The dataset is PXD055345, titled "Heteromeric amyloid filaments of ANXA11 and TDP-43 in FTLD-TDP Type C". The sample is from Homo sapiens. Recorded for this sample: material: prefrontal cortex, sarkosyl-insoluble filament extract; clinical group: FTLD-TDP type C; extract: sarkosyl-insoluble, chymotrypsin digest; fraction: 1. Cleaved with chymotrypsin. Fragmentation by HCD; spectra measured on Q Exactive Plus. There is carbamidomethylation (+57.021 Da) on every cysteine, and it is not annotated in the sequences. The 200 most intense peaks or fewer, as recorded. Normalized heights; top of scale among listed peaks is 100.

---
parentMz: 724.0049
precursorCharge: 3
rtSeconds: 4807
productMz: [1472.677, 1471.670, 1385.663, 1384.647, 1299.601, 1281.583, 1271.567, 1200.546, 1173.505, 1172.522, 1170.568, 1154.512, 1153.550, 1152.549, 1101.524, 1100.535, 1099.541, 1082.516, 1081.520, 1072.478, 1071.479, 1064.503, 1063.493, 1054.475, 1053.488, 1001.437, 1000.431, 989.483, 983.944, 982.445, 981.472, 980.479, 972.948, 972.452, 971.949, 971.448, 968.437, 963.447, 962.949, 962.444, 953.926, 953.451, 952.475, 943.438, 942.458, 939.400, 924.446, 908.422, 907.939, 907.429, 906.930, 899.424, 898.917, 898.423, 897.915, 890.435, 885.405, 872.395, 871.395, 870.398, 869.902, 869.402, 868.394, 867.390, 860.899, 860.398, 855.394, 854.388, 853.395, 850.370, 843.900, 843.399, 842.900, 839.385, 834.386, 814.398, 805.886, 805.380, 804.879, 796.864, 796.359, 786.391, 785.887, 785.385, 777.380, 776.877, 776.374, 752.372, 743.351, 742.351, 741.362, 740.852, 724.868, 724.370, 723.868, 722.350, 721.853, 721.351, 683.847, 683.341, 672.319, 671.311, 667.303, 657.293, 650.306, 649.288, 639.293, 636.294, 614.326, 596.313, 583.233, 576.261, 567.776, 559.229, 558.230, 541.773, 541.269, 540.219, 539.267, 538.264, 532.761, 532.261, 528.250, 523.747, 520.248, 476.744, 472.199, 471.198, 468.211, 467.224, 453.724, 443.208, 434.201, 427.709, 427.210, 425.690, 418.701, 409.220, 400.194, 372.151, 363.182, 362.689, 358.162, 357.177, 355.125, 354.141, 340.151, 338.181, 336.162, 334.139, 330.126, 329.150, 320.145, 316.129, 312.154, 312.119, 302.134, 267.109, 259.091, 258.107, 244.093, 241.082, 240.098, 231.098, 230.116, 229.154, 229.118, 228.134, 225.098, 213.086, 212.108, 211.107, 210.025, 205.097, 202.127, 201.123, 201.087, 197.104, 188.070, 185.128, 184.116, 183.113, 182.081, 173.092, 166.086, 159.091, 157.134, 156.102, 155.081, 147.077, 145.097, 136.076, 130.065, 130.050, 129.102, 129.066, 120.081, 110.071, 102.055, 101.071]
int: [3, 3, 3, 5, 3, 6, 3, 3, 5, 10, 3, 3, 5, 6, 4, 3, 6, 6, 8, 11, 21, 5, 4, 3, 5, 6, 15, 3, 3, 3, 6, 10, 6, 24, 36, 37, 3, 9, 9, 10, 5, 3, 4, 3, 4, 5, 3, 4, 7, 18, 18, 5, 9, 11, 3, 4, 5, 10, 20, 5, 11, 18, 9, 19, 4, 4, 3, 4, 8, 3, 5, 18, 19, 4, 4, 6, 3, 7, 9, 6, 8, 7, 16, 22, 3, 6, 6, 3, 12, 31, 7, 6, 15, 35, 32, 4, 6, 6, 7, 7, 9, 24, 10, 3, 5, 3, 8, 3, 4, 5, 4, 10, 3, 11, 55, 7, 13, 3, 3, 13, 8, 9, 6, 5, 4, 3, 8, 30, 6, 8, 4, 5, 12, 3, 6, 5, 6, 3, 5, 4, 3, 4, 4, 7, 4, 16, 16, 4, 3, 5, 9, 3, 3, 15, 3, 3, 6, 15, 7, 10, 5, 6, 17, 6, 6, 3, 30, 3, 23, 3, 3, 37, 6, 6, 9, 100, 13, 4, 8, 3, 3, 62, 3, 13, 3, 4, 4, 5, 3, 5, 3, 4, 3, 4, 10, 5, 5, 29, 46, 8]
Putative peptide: EVEQDQRITAEEAISHEW [99%]
Explained intensity: 67% | Cleavages seen: 16 of 17 | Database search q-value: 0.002 | Protein match: CaM kinase-like vesicle-associated protein (CAMKV, Q8NCB2) | Taxon: Homo sapiens | Observed mass: 2168.993 Da
Annotation:
205.097,y1
334.139,y2
471.198,y3
558.230,y4
671.311,y5
336.162,y5 2+
742.351,y6
871.395,y7
1000.431,y8
1071.479,y9
1172.522,y10
721.351,y12 2+
785.385,y13 2+
842.900,y14 2+
906.930,y15 2+
971.448,y16 2+
229.118,b2
358.162,b3
885.405,b7
443.208,b7 2+
1099.541,b9
1170.568,b10
1299.601,b11
650.306,b11 2+
316.129,y2-H2O
540.219,y4-H2O
1154.512,y10-H2O
776.374,y13-H2O 2+
776.877,y13-NH3 2+
834.386,y14-NH3 2+
897.915,y15-H2O 2+
898.423,y15-NH3 2+
962.444,y16-H2O 2+
211.107,b2-H2O
340.151,b3-H2O
468.211,b4-H2O
583.233,b5-H2O
867.390,b7-H2O
434.201,b7-H2O 2+
980.479,b8-H2O
1081.520,b9-H2O
541.269,b9-H2O 2+
1152.549,b10-H2O
102.055,a1
201.123,a2
145.097,internal-TA-CO
155.081,internal-TA-H2O
157.134,internal-AI-CO
173.092,internal-TA
185.128,internal-AI
197.104,internal-SH-CO
201.087,internal-AE
225.098,internal-SH
230.116,internal-EQ-CO
231.098,internal-EE-CO
240.098,internal-EQ-H2O
241.082,internal-EE-H2O
244.093,internal-QD
258.107,internal-EQ
259.091,internal-EE
267.109,internal-HE
302.134,internal-TAE
338.181,internal-ISH
354.141,internal-SHE
357.177,internal-VEQ
372.151,internal-QDQ
400.194,internal-DQR
409.220,internal-AISH
467.224,internal-ISHE
528.250,internal-QDQR
101.071,imm. Q
110.071,imm. H
159.091,imm. W
202.127,a2 isotope
472.199,y3 isotope
541.773,b9-H2O 2+ isotope
559.229,y4 isotope
672.319,y5 isotope
721.853,y12 2+ isotope
722.350,y12 2+ 2nd isotope
743.351,y6 isotope
777.380,y13-NH3 2+ isotope
785.887,y13 2+ isotope
786.391,y13 2+ 2nd isotope
843.399,y14 2+ isotope
843.900,y14 2+ 2nd isotope
868.394,b7-H2O isotope
872.395,y7 isotope
898.917,y15-NH3 2+ isotope
899.424,y15-NH3 2+ 2nd isotope
907.429,y15 2+ isotope
907.939,y15 2+ 2nd isotope
962.949,y16-H2O 2+ isotope
963.447,y16-H2O 2+ 2nd isotope
971.949,y16 2+ isotope
972.452,y16 2+ 2nd isotope
972.948,y16 2+ 3rd isotope
1001.437,y8 isotope
1072.478,y9 isotope
1082.516,b9-H2O isotope
1100.535,b9 isotope
1153.550,b10-H2O isotope